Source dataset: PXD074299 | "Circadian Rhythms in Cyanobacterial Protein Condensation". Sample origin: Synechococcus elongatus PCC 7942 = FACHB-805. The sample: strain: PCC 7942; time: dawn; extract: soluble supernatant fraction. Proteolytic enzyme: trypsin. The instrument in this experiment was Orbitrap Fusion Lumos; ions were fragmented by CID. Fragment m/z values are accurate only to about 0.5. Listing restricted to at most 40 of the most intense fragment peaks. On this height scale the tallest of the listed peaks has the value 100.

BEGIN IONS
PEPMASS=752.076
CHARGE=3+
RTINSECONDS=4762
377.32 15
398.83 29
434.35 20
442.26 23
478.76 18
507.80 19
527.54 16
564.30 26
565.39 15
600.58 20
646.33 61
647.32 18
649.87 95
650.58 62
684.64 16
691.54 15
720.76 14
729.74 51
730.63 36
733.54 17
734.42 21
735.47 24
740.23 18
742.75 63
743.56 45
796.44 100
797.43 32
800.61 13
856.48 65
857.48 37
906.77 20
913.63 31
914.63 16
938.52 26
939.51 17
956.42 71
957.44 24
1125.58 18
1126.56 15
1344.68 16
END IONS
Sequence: [TMT6plex]-AALTTLITGQVC[Carbamidomethyl]PPPAGSDR
Reliability: 90%
Mods: a TMT 6/10/11-plex tag on the N-terminus and carbamidomethylation on C12; Formula: C94[13C]4H165N26[15N]O31S; Calculated monoisotopic mass: 2253.1990 Da; Matched intensity: 45%; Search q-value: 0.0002; Protein's organism: Synechococcus elongatus; Neutral mass: 2253.206 Da; Residues the ladder does not order: A1-L6, T8-Q10, P13-A16, S18-R20
Peak assignments: [(377.32, "y3+"), (434.35, "y4+"), (796.44, "y8+"), (398.83, "y8++"), (956.42, "y9+"), (478.76, "y9++"), (800.61, "b6+"), (913.63, "b7+"), (600.58, "b10++"), (649.87, "b11++"), (729.74, "b12++"), (938.52, "y9-H2O+"), (797.43, "y8+ isotope"), (914.63, "b7+ isotope"), (957.44, "y9+ isotope")]